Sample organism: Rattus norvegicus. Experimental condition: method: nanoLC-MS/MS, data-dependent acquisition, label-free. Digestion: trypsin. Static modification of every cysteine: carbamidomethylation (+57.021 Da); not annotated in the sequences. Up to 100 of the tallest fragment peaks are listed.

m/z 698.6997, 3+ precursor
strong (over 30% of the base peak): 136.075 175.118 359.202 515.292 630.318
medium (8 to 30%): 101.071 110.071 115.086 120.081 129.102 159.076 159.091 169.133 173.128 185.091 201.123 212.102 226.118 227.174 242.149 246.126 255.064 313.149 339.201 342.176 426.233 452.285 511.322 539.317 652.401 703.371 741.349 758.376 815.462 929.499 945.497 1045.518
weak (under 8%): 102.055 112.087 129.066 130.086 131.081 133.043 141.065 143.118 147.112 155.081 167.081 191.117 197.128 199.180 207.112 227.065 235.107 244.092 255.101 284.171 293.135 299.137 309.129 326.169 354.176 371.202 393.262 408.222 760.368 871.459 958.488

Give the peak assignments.
175.118: y1 +R; 359.202: y3 +PS; 515.292: y5 +GV; 630.318: y6 +D; 758.376: y7 +Q; 871.459: y8 +L; 958.488: y9 +S; 1045.518: y10 +S; 185.091: b2 +SP; 313.149: b3 +Q; 426.233: b4 +L; 539.317: b5 +L; 652.401: b6 +I; 815.462: b7 +Y; 342.176: y3-NH3; 741.349: y7-NH3; 167.081: b2-H2O; 408.222: b4-H2O; 511.322: a5; 131.081: int(AS-CO); 141.065: int(AS-H2O); 159.076: int(AS); 169.133: int(VP-CO); 173.128: int(SL-CO); 197.128: int(VP); 199.180: int(LL-CO); 201.123: int(SL); 207.112: int(YA-CO); 226.118: int(PQ); 227.174: int(LL); 235.107: int(YA); 242.149: int(QL); 244.092: int(QD); 339.201: int(PQL); 452.285: int(PQLL); 101.071: Imm-Q; 112.087: Imm-R-NH3; 136.075: Imm-Y

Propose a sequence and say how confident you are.
SPQLLIYYASSLQDGVPSR (prob. 99%)